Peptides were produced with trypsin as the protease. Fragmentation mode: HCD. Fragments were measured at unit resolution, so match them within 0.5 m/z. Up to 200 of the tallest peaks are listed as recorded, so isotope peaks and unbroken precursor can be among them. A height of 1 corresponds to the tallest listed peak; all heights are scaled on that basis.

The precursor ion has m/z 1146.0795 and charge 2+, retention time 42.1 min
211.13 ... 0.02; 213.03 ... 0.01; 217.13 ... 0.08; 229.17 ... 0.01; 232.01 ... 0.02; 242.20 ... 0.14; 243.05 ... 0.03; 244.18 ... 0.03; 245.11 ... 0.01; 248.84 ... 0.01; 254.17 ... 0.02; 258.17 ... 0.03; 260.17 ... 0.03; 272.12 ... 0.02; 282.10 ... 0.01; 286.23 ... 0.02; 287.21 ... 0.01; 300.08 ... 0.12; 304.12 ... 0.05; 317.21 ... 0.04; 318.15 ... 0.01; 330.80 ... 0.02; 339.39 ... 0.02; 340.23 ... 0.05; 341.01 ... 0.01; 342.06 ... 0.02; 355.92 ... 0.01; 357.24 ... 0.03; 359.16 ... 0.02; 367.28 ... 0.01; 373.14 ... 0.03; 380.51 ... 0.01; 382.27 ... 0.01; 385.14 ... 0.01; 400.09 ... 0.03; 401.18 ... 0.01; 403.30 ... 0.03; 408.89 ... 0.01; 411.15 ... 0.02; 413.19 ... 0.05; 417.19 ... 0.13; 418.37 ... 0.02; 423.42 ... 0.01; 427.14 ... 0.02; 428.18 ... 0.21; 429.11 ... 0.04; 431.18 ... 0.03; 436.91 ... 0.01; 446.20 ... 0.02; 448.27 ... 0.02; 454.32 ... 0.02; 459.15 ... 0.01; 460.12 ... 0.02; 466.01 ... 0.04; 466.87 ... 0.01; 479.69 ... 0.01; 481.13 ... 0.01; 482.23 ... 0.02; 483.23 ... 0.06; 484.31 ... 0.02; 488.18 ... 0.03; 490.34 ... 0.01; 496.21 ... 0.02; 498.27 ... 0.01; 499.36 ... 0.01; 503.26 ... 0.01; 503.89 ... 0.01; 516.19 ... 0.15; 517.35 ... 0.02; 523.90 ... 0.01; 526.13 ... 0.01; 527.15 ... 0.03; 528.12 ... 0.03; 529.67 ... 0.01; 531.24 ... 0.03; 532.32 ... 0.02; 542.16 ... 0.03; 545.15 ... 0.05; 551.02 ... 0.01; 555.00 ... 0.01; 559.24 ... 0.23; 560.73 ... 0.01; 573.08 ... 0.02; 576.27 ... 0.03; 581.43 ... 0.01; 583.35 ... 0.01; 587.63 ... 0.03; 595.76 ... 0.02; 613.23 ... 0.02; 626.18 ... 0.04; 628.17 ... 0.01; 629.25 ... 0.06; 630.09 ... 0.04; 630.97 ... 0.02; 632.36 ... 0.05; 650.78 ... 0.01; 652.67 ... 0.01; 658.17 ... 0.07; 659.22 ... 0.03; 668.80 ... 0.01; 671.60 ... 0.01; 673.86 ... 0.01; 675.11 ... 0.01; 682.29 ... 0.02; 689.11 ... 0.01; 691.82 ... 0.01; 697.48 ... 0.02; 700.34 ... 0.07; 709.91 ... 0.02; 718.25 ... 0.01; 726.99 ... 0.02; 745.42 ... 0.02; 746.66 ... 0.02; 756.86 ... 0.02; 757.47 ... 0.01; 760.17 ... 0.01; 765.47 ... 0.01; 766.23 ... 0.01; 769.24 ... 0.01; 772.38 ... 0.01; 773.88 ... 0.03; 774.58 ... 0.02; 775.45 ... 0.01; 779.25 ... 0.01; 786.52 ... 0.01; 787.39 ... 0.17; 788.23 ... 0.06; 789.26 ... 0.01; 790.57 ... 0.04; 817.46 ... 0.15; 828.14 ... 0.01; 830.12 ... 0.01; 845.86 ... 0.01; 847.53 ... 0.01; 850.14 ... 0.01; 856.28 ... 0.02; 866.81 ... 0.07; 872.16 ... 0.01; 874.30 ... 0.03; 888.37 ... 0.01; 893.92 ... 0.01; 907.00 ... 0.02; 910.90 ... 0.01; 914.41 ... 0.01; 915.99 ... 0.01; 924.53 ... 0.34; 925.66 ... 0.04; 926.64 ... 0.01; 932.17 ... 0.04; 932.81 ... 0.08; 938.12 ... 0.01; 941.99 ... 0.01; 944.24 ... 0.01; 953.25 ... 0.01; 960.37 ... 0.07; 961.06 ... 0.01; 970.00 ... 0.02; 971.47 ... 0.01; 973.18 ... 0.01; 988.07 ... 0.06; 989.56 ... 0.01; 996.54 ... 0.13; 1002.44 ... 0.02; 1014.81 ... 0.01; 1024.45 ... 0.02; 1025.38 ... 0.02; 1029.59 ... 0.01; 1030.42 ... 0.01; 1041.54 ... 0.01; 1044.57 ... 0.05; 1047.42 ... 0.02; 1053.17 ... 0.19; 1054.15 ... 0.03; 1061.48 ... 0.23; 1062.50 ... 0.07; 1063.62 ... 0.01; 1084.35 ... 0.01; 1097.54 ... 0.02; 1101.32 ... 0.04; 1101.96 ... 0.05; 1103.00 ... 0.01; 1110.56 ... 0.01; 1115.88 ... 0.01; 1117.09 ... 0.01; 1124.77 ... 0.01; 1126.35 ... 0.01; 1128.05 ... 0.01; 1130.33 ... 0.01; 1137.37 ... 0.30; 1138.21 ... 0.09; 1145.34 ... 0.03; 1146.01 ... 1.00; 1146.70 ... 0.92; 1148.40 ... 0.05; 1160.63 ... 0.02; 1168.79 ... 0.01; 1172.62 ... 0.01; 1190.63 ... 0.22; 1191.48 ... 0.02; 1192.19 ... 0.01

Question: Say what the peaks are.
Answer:
a3 272.12
b3-18 282.10
b3 300.08
y2 304.12
b4-17 411.15
y3 417.19
y3 13C 418.37
b4 428.18
b4 13C 429.11
y4-18 498.27
y4 516.19
y4 13C 517.35
a5 531.24
b5-17 542.16
b5 559.24
y5 629.25
b6 658.17
b6 13C 659.22
y6 700.34
y13^2 773.88
y7 787.39
y7 13C 788.23
y14^2 817.46
b8-18 856.28
b8 874.30
y8 924.53
y8 13C 925.66
a9 960.37
y17^2 996.54
y18^2 1053.17
y9 1061.48
y9 13C 1062.50
precursor-18^2 1137.37
y10 1190.63
y10 13C 1191.48

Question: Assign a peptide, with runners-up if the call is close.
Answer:
- ADIQMVSENIEHHSAIVLER, 0.99

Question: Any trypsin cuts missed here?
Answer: Count: 0.

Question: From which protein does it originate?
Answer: S-alkylcysteine N-acetyltransferase (snaA, O34350), residues 40 to 59.